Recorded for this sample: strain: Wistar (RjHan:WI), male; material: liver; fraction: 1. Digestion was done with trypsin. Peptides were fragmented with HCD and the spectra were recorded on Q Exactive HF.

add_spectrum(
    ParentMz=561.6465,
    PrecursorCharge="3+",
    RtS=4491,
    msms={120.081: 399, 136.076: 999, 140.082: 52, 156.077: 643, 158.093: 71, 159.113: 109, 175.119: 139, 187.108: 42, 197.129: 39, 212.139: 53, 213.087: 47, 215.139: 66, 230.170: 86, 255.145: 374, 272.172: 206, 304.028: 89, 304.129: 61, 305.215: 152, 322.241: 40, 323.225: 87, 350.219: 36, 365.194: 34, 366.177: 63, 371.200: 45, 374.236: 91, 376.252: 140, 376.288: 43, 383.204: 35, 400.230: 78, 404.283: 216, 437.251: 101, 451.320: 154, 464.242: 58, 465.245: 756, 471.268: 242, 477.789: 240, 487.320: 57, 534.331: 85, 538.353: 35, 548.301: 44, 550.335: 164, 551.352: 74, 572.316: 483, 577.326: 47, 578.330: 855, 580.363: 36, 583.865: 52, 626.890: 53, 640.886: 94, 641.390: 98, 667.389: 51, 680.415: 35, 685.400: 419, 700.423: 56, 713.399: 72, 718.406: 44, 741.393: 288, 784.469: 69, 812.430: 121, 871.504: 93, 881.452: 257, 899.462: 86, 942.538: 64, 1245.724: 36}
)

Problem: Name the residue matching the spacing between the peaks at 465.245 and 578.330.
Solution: The match is leucine or isoleucine (L/I): gap 113.085, residue mass 113.084.

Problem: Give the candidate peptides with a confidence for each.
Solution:
#1 [TMTpro]-C[Carbamidomethyl]LYASVLTAQPR | 99%

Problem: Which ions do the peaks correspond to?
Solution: imm. Y 136.076, y1-NH3 158.093, int. SV-CO 159.113, y1 175.119, int. SV 187.108, int. LT-H2O 197.129, int. LT 215.139, y2-NH3 255.145, y2 272.172, intact tag 305.215, y3-NH3 383.204, y3 400.230, a1 437.251, b1 465.245, y4 471.268, a2 550.335, y5 572.316, b2 578.330, y6-H2O 667.389, y6 685.400, a3 713.399, b3 741.393, y7 784.469, b4 812.430, y8 871.504, b5-H2O 881.452, b5 899.462, y9 942.538